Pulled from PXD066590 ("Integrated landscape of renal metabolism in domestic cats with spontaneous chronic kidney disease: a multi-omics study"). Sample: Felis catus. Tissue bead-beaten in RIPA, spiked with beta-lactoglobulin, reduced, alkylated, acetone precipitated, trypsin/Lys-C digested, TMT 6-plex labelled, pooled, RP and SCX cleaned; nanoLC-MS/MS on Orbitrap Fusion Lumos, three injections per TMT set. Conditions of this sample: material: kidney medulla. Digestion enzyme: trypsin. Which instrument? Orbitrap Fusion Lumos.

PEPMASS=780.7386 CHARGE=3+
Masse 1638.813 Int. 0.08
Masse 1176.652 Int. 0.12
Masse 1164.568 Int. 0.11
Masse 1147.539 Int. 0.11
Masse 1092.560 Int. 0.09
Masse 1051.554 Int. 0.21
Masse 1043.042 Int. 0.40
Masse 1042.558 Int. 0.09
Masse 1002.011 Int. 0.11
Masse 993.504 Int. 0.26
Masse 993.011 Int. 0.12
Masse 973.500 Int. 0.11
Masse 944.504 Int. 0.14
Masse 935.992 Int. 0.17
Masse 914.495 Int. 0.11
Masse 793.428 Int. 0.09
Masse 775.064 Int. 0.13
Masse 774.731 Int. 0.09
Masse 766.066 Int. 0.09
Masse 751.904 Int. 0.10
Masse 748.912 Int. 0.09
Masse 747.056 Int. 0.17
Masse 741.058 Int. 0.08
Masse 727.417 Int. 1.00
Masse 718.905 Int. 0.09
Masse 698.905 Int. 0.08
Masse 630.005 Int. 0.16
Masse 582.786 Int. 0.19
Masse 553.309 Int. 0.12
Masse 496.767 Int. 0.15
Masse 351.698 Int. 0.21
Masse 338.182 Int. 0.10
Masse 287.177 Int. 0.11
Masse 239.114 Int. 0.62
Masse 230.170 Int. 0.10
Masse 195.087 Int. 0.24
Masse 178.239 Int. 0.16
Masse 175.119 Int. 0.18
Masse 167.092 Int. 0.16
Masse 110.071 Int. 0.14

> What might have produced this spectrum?
1. THVDALRAQLAPYSDELRER [99%]

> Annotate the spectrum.
mz,ion
110.071,immonium H
175.119,y1+
239.114,b2+
287.177,y4++
338.182,b3+
351.698,y5++
496.767,b9++
553.309,b10++
582.786,y9++
747.056,y19+++
774.731,precursor-H2O+++
775.064,precursor-NH3+++
793.428,b7+
935.992,y16-NH3++
944.504,y16++
993.011,y17-H2O++
993.504,y17-NH3++
1002.011,y17++
1043.042,y18-NH3++
1051.554,y18++
1147.539,y9-NH3+
1164.568,y9+
1176.652,b11+
1638.813,b15+